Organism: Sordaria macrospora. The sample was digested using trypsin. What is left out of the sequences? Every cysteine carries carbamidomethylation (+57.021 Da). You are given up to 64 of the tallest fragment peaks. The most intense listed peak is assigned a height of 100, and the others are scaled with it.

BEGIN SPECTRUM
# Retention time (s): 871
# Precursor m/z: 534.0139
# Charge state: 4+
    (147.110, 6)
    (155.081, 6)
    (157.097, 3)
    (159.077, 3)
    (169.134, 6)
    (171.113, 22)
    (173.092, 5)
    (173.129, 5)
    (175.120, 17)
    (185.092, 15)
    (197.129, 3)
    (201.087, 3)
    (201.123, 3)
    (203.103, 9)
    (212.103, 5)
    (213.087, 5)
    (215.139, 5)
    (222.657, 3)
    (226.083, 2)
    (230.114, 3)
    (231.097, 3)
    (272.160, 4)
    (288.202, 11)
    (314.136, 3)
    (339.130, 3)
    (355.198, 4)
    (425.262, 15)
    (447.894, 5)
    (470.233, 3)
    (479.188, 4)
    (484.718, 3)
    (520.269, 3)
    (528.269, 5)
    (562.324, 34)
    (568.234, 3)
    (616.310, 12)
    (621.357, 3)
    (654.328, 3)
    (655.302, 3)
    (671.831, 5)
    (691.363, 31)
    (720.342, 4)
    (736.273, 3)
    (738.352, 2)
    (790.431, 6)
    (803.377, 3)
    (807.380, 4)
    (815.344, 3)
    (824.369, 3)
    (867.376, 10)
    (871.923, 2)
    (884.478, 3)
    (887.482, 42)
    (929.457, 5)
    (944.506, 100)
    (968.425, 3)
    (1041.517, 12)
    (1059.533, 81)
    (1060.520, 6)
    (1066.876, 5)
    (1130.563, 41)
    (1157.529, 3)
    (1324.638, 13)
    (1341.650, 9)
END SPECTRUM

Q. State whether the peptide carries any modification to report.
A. Yes, deamidation on N12.

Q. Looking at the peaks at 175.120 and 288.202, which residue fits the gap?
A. The step is 113.082; leucine or isoleucine (L/I) has residue mass 113.084 and matches it.

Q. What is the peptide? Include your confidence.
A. AVTTENGTQTAN[+0.9840]GPVEHHIR, probability 0.98

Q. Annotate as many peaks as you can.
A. 175.120 y1 +R, 288.202 y2 +I, 425.262 y3 +H, 562.324 y4 +H, 691.363 y5 +E, 790.431 y6 +V, 887.482 y7 +P, 944.506 y8 +G, 1059.533 y9 +N[+0.9840], 1130.563 y10 +A, 616.310 y11²⁺ +T, 171.113 b2 +AV, 272.160 b3 +T, 1041.517 y9-H2O, 671.831 y12-NH3²⁺, 355.198 b4-H2O, 655.302 b7-H2O, 155.081 int GP, 159.077 int GT, 169.134 int PV-CO, 173.092 int TA, 173.129 int VT-CO, 185.092 int TT-H2O, 197.129 int PV, 201.123 int VT, 203.103 int TT, 212.103 int TQ-H2O, 213.087 int TE-H2O, 230.114 int TQ, 231.097 int TE

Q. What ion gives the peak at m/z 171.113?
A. The peak at m/z 171.113 comes from b2, that is, the first 2 residues (AV), charge 1+.

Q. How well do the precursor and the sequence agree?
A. Calculation gives m/z 534.0134, hence an error of +0.9 ppm.

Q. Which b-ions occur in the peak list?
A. b2 and b3.